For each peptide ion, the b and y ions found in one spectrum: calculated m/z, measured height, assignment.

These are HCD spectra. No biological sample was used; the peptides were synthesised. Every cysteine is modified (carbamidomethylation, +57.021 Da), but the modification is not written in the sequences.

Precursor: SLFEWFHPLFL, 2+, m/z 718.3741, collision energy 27
[132.102,210][y1] [201.123,989][b2] [279.170,430][y2] [348.192,310][b3] [477.234,200][b4]
[489.307,549][y4] [618.316,170][y9 2+] [626.366,310][y5] [663.314,80][b5] [773.434,430][y6]
[810.382,100][b6] [947.441,150][b7] [959.514,999][y7] [1044.494,40][b8] [1088.556,719][y8]
[1157.578,250][b9] [1235.625,969][y9] [1304.646,100][b10]

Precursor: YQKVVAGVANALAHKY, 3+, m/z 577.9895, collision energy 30
[182.081,260][y1] [292.129,679][b2] [310.176,400][y2] [316.182,60][y5 2+] [351.700,120][y6 2+]
[373.713,100][b7 2+] [408.722,280][y7 2+] [420.224,120][b3] [423.248,220][b8 2+] [444.240,440][y8 2+]
[447.235,400][y3] [458.766,120][b9 2+] [493.775,60][y9 2+] [515.788,220][b10 2+] [518.272,500][y4]
[519.293,300][b4] [522.285,100][y10 2+] [551.306,200][b11 2+] [557.804,220][y11 2+] [607.338,300][y12 2+]
[607.848,120][b12 2+] [618.361,160][b5] [631.356,460][y5] [656.872,320][y13 2+] [689.398,300][b6]
[702.393,400][y6] [711.896,60][b14 2+] [720.920,999][y14 2+] [746.420,599][b7] [775.944,80][b15 2+]
[784.949,100][y15 2+] [816.436,559][y7] [845.488,340][b8] [887.473,500][y8] [916.525,160][b9]
[986.542,40][y9] [1030.568,40][b10] [1043.563,120][y10] [1101.605,60][b11] [1114.600,100][y11]
[1213.669,60][y12] [1214.689,20][b12]

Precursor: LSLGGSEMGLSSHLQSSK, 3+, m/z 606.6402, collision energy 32
[147.113,160][y1] [201.123,619][b2] [225.121,20][y4 2+] [234.145,120][y2] [321.177,280][y3]
[350.193,30][y6 2+] [371.229,20][b4] [393.709,20][y7 2+] [437.225,40][y8 2+] [449.235,200][y4]
[493.767,20][y9 2+] [515.282,40][b6] [522.278,130][y10 2+] [562.320,180][y5] [587.798,230][y11 2+]
[644.325,50][b7] [652.319,110][y12 2+] [695.835,120][y13 2+] [699.378,140][y6] [724.346,280][y14 2+]
[752.857,999][y15 2+] [786.410,240][y7] [809.399,340][y16 2+] [852.915,270][y17 2+] [873.442,529][y8]
[986.527,170][y9] [1043.548,579][y10] [1174.589,220][y11] [1256.594,20][b13] [1303.631,50][y12]
[1447.685,10][y14] [1504.706,20][y15]

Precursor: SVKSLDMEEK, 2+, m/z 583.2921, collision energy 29
[147.113,130][y1] [187.108,140][b2] [276.155,190][y2] [315.203,30][b3] [402.235,70][b4]
[405.198,40][y3] [490.242,999][y8 2+] [515.319,30][b5] [536.238,190][y4] [539.776,70][y9 2+]
[630.346,80][b6] [651.265,140][y5] [764.349,180][y6] [851.382,809][y7] [890.429,60][b8]
[979.477,509][y8] [1019.471,40][b9]

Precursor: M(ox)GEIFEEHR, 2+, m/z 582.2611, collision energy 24
[175.119,150][y1] [205.064,450][b2] [312.178,230][y2] [334.107,759][b3] [359.169,20][y5 2+]
[415.711,50][y6 2+] [441.220,190][y3] [447.191,260][b4] [480.233,90][y7 2+] [508.743,40][y8 2+]
[570.263,390][y4] [594.259,80][b5] [717.331,999][y5] [723.302,50][b6] [830.416,669][y6]
[852.344,40][b7] [959.458,130][y7] [989.403,60][b8] [1016.480,140][y8]

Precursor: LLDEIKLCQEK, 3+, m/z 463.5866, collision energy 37
[147.113,230][y1] [227.175,130][b2] [276.155,140][y2] [342.202,30][b3] [403.215,210][y6 2+]
[404.214,150][y3] [459.758,170][y7 2+] [471.245,40][b4] [524.279,40][y8 2+] [564.245,629][y4]
[581.792,250][y9 2+] [638.334,70][y10 2+] [677.329,999][y5] [712.424,30][b6] [805.424,829][y6]
[918.508,230][y7] [1047.550,50][y8] [1162.577,60][y9]

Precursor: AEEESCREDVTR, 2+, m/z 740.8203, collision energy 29
[175.119,380][y1] [201.087,180][b2] [276.167,80][y2] [330.130,60][b3] [375.235,999][y3]
[388.206,20][y6 2+] [459.172,30][b4] [468.222,30][y7 2+] [490.262,140][y4] [511.738,360][y8 2+]
[553.706,30][b9 2+] [576.259,400][y9 2+] [619.305,80][y5] [640.780,919][y10 2+] [653.764,20][b11 2+]
[862.336,30][b7] [991.379,60][b8] [1106.406,420][b9] [1205.474,60][b10] [1306.522,100][b11]

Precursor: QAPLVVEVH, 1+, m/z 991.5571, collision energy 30
[156.077,670][y1] [200.103,259][b2] [255.145,681][y2] [384.188,658][y3] [410.240,270][b4]
[483.256,764][y4] [509.308,529][b5] [608.377,306][b6] [737.419,435][b7] [792.461,999][y7]
[836.488,364][b8]

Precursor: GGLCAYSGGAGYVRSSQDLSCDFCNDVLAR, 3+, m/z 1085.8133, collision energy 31
[175.119,525][y1] [228.134,356][b3] [246.156,237][y2] [359.240,152][y3] [388.165,203][b4]
[458.309,898][y4] [459.202,372][b5] [573.336,237][y5] [622.265,135][b6] [687.378,186][y6]
[709.297,102][b7] [847.409,339][y7] [994.477,847][y8] [1021.955,152][y17 2+] [1071.489,119][y18 2+]
[1109.504,237][y9] [1181.531,271][y20 2+] [1217.050,119][y21 2+] [1245.560,288][y22 2+] [1269.535,152][y10]
[1274.071,626][y23 2+] [1317.587,999][y24 2+] [1356.567,390][y11] [1399.119,559][y25 2+] [1434.637,254][y26 2+]
[1469.651,356][y12] [1543.696,102][b16]